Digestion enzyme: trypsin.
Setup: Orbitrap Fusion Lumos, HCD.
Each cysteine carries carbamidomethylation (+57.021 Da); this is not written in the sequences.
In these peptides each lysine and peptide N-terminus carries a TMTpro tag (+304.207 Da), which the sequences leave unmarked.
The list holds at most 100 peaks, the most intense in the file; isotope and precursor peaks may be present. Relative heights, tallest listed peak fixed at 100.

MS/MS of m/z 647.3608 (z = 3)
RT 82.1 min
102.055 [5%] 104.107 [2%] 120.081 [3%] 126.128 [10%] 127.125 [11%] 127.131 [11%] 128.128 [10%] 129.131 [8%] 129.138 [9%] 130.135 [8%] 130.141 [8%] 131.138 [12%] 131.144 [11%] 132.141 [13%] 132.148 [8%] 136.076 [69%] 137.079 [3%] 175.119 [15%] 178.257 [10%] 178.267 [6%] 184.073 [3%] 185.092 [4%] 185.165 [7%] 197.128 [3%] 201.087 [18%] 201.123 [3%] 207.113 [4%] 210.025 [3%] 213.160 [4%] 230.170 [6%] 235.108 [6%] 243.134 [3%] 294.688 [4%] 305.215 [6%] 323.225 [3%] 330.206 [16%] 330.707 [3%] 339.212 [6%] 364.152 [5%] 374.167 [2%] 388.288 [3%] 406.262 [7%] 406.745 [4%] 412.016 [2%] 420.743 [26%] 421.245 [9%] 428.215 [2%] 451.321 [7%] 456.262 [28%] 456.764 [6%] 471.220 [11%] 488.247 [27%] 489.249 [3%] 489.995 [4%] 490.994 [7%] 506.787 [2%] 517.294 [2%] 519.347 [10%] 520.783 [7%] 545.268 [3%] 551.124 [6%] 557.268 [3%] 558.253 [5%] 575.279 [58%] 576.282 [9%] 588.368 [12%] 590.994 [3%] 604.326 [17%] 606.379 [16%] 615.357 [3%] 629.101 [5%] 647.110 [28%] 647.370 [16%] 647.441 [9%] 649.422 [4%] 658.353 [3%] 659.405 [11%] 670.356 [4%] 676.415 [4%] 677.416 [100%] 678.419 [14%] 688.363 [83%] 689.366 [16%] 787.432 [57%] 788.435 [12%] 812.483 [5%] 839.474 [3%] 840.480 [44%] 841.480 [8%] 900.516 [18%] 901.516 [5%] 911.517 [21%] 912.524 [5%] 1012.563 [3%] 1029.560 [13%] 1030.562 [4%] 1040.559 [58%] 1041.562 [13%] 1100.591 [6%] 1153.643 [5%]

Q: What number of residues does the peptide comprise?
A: The peptide is 15 residues long.

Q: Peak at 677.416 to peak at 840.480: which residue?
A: The gap amounts to 163.064; the matching residue is tyrosine (Y) at residue mass 163.063.

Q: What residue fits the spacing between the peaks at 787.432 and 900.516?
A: Difference 113.084, in line with leucine or isoleucine (L/I) (residue mass 113.084).

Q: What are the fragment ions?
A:
- 102.06: immonium E
- 126.13: reporter
- 127.13: reporter
- 127.13: reporter
- 128.13: reporter
- 129.13: reporter
- 129.14: reporter
- 130.14: reporter
- 130.14: reporter
- 131.14: reporter
- 131.14: reporter
- 132.14: reporter
- 132.15: reporter
- 136.08: immonium Y
- 137.08: immonium Y isotope
- 175.12: y1
- 185.09: int(SP)
- 185.17: int(LV-28)
- 201.09: int(AE)
- 201.12: int(IS)
- 207.11: int(AY-28)
- 213.16: int(LV)
- 235.11: int(AY)
- 243.13: int(EL)
- 305.22: tag ion
- 364.15: int(YAE)
- 374.17: y3-17
- 406.26: b1
- 471.22: y4-17
- 488.25: y4
- 489.25: y4 isotope
- 519.35: b2
- 557.27: y5-18
- 558.25: y5-17
- 575.28: y5
- 576.28: y5 isotope
- 588.37: b3-18
- 606.38: b3
- 649.42: a4
- 659.41: b4-18
- 670.36: y6-18
- 677.42: b4
- 678.42: b4 isotope
- 688.36: y6
- 689.37: y6 isotope
- 787.43: y7
- 788.44: y7 isotope
- 812.48: a5
- 840.48: b5
- 841.48: b5 isotope
- 900.52: y8
- 901.52: y8 isotope
- 911.52: b6
- 912.52: b6 isotope
- 1012.56: a7
- 1029.56: y9
- 1030.56: y9 isotope
- 1040.56: b7
- 1041.56: b7 isotope
- 1100.59: y10
- 1153.64: b8

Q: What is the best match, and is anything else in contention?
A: TISAYAELVISPSER
Reliability: high

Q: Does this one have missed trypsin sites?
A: No, none.